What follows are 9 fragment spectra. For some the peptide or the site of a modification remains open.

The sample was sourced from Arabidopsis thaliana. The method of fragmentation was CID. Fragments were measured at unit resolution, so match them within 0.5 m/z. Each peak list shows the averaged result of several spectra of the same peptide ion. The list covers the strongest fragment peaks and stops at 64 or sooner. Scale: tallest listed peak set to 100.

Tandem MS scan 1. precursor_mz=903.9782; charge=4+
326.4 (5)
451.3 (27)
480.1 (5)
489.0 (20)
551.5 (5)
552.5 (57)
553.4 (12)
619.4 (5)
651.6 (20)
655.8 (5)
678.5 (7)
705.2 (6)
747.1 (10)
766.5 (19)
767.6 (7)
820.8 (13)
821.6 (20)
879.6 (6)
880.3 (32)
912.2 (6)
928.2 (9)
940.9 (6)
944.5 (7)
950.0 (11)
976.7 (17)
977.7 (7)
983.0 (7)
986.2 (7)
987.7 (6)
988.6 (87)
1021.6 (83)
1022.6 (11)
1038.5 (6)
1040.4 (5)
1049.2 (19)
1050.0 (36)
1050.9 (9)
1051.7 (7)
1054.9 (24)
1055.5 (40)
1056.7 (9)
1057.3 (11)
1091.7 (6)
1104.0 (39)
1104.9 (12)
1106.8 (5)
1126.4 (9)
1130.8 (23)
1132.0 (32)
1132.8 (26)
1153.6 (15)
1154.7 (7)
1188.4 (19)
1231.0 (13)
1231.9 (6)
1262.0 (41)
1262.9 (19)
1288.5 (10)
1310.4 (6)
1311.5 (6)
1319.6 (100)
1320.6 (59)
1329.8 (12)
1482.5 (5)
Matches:
#1 [iTRAQ8plex]-LFIQTMDPADEDK[iTRAQ8plex]FDFDPLDVTK[iTRAQ8plex], firm, 99%
Molecular formula: C143[13C]21H254N35[15N]3O50S
Ions assigned: {"y1": 451.3, "y2": 552.5, "y3": 651.6, "y3²⁺": 326.4, "y4": 766.5, "y5": 879.6, "y6": 976.7, "y6²⁺": 489.0, "y7": 1091.7, "y16²⁺": 1231.0, "y17²⁺": 1288.5, "b3": 678.5, "b6": 1038.5, "b7": 1153.6, "b13²⁺": 1057.3, "b14²⁺": 1130.8, "b15²⁺": 1188.4, "b16²⁺": 1262.0, "b17²⁺": 1319.6, "b17-H2O²⁺": 1310.4, "y2 13C": 553.4, "y4 13C": 767.6, "y6 13C": 977.7, "b7 13C": 1154.7}

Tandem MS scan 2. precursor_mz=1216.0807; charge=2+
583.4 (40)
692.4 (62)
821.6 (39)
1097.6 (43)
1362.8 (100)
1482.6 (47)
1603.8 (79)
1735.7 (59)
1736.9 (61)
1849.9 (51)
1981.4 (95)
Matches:
#1 [iTRAQ8plex]-FMLDEEEHFQEQLFER, good, 90%
Molecular formula: C102[13C]7H159N26[15N]O34S
Ions assigned: {"y5": 692.4, "y6": 821.6, "y10": 1362.8, "y13": 1735.7, "b2": 583.4, "b9": 1482.6, "b12-H2O": 1849.9, "y13 13C": 1736.9}

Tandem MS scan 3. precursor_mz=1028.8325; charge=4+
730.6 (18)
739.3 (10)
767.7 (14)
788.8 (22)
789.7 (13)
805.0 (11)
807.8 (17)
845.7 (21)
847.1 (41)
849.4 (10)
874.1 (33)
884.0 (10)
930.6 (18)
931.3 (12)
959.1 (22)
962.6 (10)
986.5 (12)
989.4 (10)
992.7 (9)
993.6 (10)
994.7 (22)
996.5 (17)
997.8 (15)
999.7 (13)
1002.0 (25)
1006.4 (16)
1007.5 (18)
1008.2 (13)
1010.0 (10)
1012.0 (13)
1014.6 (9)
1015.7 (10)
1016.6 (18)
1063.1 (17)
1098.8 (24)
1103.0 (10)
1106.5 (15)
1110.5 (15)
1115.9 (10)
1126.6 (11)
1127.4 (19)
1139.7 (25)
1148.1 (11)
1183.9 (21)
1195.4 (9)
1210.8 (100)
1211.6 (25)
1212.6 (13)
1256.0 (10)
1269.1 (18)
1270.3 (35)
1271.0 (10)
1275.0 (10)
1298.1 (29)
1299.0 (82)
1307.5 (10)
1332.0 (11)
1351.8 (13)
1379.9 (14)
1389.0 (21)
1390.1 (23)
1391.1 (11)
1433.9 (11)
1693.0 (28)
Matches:
#1 [iTRAQ8plex]-LADGSTIEADTVVIGIGAK[iTRAQ8plex]PAIGPFETLAMNK[iTRAQ8plex], good, 90%
Molecular formula: C163[13C]21H307N44[15N]3O55S
Ions assigned: {"y7": 1110.5, "y13": 1693.0, "y13²⁺": 847.1, "y15²⁺": 1098.8, "y16²⁺": 1127.4, "y17²⁺": 1183.9, "y19²⁺": 1269.1, "y24³⁺": 1008.2, "b6": 849.4, "b7": 962.6, "b15²⁺": 874.1, "b16²⁺": 930.6, "b17²⁺": 959.1, "b18²⁺": 994.7, "b19²⁺": 1210.8, "b23²⁺": 1379.9}

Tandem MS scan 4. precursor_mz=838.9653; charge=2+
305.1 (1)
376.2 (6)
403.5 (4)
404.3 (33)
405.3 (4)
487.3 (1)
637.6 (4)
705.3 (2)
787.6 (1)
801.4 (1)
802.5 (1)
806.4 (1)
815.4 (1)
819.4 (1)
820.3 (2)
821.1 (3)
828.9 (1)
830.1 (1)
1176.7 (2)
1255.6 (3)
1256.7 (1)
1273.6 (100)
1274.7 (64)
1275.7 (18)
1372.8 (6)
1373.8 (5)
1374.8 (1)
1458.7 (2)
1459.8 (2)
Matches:
#1 [iTRAQ8plex]-VPGGSSSGSAVAVAAR, good, 90%
Molecular formula: C63[13C]7H121N22[15N]O24
Ions assigned: {"y5": 487.3, "y15": 1273.6, "y15²⁺": 637.6, "b1": 404.3, "y15-H2O": 1255.6, "a1": 376.2, "b1 13C": 405.3, "y15 13C": 1274.7}

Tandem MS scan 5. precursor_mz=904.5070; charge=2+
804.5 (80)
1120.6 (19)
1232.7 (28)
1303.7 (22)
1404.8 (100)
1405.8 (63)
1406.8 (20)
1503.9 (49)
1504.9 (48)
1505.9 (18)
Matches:
#1 [iTRAQ8plex]-VTALDLAASGIDTTR, good, 90%
Molecular formula: C70[13C]7H134N21[15N]O27
Ions assigned: {"y12": 1232.7, "y13": 1303.7, "y14": 1404.8, "b5": 804.5, "y14 13C": 1405.8}

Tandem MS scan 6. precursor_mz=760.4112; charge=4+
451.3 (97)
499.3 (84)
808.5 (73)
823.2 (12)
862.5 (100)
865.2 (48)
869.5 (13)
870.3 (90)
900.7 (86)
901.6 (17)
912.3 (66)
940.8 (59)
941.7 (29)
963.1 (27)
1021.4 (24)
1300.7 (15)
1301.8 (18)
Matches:
#1 [iTRAQ8plex]-QASSYIC[Carbamidomethyl]DAGEELAELNK[iTRAQ8plex]K[iTRAQ8plex], good, 90%
Molecular formula: C110[13C]21H216N33[15N]3O43S
Ions assigned: {"y1": 451.3, "y3²⁺": 499.3, "y10²⁺": 870.3, "y12²⁺": 963.1, "y18³⁺": 869.5, "b9": 1300.7, "b12²⁺": 808.5, "b13²⁺": 865.2, "b14²⁺": 900.7, "b16²⁺": 1021.4}

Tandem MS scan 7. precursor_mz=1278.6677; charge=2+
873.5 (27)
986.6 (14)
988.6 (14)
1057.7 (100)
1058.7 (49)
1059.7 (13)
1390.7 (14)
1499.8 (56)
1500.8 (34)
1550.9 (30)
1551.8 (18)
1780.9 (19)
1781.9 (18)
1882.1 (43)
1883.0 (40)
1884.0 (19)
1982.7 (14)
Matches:
#1 [iTRAQ8plex]-VTAVTTEC[Carbamidomethyl]AFDALNAASLLER, good, 90%
Molecular formula: C103[13C]7H182N29[15N]O37S
Ions assigned: {"y8": 873.5, "y9": 986.6, "y10": 1057.7, "y13": 1390.7, "y14": 1550.9, "y16": 1780.9, "y17": 1882.1, "b11": 1499.8, "b7-H2O": 988.6, "y10 13C": 1058.7, "b11 13C": 1500.8, "y14 13C": 1551.8, "y16 13C": 1781.9, "y17 13C": 1883.0}

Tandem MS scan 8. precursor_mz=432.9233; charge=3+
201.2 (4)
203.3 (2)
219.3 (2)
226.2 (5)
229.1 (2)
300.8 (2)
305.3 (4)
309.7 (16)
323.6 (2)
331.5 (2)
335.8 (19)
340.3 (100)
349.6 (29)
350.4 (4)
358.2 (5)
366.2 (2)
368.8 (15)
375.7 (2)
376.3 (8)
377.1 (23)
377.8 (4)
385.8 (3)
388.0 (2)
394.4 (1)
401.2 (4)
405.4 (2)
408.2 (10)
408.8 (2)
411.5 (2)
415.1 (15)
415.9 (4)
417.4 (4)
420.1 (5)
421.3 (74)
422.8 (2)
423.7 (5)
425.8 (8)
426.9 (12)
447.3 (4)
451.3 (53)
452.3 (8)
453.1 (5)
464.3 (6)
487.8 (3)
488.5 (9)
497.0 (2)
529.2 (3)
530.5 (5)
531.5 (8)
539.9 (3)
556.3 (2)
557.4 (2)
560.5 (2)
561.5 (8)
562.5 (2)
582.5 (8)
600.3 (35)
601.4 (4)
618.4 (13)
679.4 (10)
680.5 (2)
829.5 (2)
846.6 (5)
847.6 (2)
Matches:
#1 [iTRAQ8plex]-AANGPMK[iTRAQ8plex], firm, 99%
Molecular formula: C42[13C]14H97N15[15N]2O15S
Ions assigned: {"y1": 451.3, "y2": 582.5, "y3": 679.4, "y3²⁺": 340.3, "y4²⁺": 368.8, "y5²⁺": 425.8, "b1": 376.3, "b2": 447.3, "b3": 561.5, "b4": 618.4, "b4²⁺": 309.7, "b6": 846.6, "y1 13C": 452.3, "b3 13C": 562.5, "y3 13C": 680.5, "b6 13C": 847.6}

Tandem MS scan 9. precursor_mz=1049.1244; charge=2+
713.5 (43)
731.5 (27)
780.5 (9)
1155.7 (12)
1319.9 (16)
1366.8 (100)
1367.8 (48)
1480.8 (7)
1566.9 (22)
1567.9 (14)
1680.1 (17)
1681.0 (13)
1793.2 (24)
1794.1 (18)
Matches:
#1 [iTRAQ8plex]-LLSLPDFLDASIGK[iTRAQ8plex], tentative, 60%
#2 anything else, tentative, 40%
Ions assigned: {"y10": 1366.8, "y12": 1566.9, "y13": 1680.1, "b4": 731.5, "b4-H2O": 713.5, "y10 13C": 1367.8, "y12 13C": 1567.9, "y13 13C": 1681.0}